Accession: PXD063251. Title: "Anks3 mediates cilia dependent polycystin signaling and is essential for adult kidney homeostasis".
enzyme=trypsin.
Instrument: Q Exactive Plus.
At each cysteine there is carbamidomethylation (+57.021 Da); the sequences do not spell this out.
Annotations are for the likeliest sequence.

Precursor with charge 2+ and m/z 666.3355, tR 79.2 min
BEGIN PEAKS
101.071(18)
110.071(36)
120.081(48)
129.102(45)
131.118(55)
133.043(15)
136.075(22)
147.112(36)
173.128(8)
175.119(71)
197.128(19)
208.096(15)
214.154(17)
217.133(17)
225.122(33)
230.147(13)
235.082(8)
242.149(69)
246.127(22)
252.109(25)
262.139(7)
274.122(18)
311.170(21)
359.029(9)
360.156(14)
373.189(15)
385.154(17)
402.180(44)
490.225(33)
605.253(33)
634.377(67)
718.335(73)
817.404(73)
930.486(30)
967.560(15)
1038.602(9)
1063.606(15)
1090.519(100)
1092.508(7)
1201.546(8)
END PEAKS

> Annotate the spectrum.
175.12 (y1 +R), 490.23 (y4 +EAD), 605.25 (y5 +D), 718.34 (y6 +I), 817.40 (y7 +V), 930.49 (y8 +L), 1090.52 (y9 +C), 242.15 (b2 +LQ), 402.18 (b3 +C), 1201.55 (y10-NH3), 225.12 (b2-NH3), 385.15 (b3-NH3), 214.15 (a2), 246.13 (internal-CL-CO), 274.12 (internal-CL), 373.19 (internal-CLV), 101.07 (Q immonium), 133.04 (C(cam) immonium)

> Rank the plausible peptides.
LQCLVIDEADR
Confidence: 99%
Runners-up: none close

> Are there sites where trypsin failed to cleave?
No missed sites.

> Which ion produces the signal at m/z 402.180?
The ion b3 accounts for m/z 402.180: the first 3 residues (LQC), charge 1+.